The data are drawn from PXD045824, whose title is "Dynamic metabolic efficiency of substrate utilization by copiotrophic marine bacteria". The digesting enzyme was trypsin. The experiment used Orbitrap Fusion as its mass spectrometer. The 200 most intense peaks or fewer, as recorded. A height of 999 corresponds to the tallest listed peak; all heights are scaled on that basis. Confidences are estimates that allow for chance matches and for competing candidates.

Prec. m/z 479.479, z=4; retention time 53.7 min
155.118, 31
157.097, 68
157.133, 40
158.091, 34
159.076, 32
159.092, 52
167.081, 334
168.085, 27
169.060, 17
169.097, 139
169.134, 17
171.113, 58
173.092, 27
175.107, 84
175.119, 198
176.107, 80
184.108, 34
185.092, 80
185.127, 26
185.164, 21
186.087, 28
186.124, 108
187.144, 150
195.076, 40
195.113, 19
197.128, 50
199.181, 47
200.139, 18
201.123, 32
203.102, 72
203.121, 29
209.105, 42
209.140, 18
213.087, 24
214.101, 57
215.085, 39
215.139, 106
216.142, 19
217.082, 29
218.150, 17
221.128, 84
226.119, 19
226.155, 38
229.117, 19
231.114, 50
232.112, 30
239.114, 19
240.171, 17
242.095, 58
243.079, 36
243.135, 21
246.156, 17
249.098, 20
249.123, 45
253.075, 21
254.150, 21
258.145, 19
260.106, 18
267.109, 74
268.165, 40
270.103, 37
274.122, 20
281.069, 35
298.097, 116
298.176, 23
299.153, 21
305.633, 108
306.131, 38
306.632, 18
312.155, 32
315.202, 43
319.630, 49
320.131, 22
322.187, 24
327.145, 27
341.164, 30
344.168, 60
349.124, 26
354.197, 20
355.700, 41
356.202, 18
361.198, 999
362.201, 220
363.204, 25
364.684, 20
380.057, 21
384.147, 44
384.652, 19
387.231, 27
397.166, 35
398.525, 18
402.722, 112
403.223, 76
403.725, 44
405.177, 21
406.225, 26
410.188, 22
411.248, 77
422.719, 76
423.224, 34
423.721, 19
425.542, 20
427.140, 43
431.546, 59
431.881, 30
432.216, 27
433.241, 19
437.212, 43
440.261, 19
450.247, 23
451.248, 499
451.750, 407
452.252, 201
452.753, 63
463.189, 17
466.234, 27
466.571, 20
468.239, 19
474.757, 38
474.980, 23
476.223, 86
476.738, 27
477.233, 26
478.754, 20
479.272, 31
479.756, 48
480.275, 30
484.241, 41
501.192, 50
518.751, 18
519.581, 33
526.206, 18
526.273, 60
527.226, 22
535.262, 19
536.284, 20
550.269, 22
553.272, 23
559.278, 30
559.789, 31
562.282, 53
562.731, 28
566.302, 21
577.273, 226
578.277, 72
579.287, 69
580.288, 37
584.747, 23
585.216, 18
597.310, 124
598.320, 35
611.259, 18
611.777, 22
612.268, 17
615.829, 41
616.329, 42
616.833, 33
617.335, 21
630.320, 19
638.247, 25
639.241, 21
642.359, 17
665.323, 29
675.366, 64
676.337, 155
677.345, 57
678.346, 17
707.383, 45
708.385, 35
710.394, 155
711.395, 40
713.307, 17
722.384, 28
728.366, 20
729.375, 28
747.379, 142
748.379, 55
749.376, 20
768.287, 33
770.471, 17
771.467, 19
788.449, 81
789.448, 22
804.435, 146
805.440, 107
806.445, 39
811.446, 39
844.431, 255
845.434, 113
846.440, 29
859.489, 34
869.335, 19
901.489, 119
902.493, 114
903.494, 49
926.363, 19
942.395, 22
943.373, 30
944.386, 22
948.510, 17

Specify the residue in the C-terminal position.
Arginine, written R.

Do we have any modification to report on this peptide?
Yes, specifically carbamidomethylation on C4.

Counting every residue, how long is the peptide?
Its length is 16 residues.

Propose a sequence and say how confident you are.
QMVC[Carbamidomethyl]HETGKPAVTDWR
Confidence: 0.99
Alternatives: none close

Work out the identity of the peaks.
158.091: y1-17
159.092: W immonium
175.119: y1
232.112: a2
242.095: b2-18
243.079: b2-17
260.106: b2
268.165: PAV internal
319.630: b5-18^2
320.131: b5-18^2 iso1
341.164: b3-18
344.168: y2-17
361.198: y2
362.201: y2 iso1
363.204: y2 iso2
384.147: b6-18^2
384.652: b6-18^2 iso1
397.166: VC[Carbamidomethyl]H internal
422.719: y7^2
423.224: y7^2 iso1
427.140: C[Carbamidomethyl]HE internal
463.189: b8-18^2
466.234: y12^3
466.571: y12^3 iso1
474.980: prec-18^4
476.223: y3
484.241: PAVTD internal
501.192: b4-18
519.581: y13^3
526.206: VC[Carbamidomethyl]HE internal
577.273: y4
578.277: y4 iso1
630.320: y11^2
638.247: b5-18
639.241: b5-17
676.337: y5
677.345: y5 iso1
678.346: y5 iso2
747.379: y6
748.379: y6 iso1
749.376: y6 iso2
768.287: b6-17
844.431: y7
845.434: y7 iso1
846.440: y7 iso2
869.335: b7-17
943.373: b8
Likely also present: TTLTDPPKEQFR [z=3] - b2 203.102, y2 322.187, y3 450.247, y4 579.287, y5 707.383, y6 804.435, y7 901.489